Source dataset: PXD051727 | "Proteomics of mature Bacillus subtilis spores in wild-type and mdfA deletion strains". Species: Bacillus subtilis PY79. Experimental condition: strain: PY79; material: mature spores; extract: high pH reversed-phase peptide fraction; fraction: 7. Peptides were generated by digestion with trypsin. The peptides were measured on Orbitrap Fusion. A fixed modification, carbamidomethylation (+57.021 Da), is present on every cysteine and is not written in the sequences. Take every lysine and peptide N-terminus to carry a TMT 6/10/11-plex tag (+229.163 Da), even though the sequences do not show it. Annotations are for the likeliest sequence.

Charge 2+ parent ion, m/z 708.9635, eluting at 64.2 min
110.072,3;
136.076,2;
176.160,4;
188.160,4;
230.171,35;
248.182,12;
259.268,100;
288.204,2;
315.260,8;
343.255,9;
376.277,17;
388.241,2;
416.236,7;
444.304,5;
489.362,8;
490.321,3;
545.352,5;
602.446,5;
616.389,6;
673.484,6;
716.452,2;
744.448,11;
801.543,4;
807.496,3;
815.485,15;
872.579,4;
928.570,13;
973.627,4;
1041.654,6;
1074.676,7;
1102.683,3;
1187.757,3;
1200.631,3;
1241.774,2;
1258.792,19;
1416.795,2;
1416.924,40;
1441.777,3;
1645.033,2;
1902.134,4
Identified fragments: [(230.171, "tag ion"), (315.260, "a1"), (343.255, "b1"), (376.277, "y1"), (444.304, "b2"), (489.362, "y2"), (545.352, "b3"), (602.446, "y3"), (616.389, "b4"), (673.484, "y4"), (716.452, "a5"), (744.448, "b5"), (801.543, "y5"), (815.485, "b6"), (872.579, "y6"), (928.570, "b7"), (973.627, "y7"), (1041.654, "b8"), (1074.676, "y8"), (1416.924, "precursor")]
Shortlist:
1) LTTAQALIK, 0.99
Modifications: only the fixed ones | Chemical formula: C59[13C]8H119N13[15N]2O17 | Theoretical neutral mass: 1415.9117 Da | Error: +0.5 ppm | Explained intensity: 53% | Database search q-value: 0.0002 | Protein match: 3D-(3,5/4)-trihydroxycyclohexane-1,2-dione hydrolase (iolD, P42415) | Protein positions: 7-15 | Protein's organism: Bacillus subtilis | Observed mass: 1415.912 Da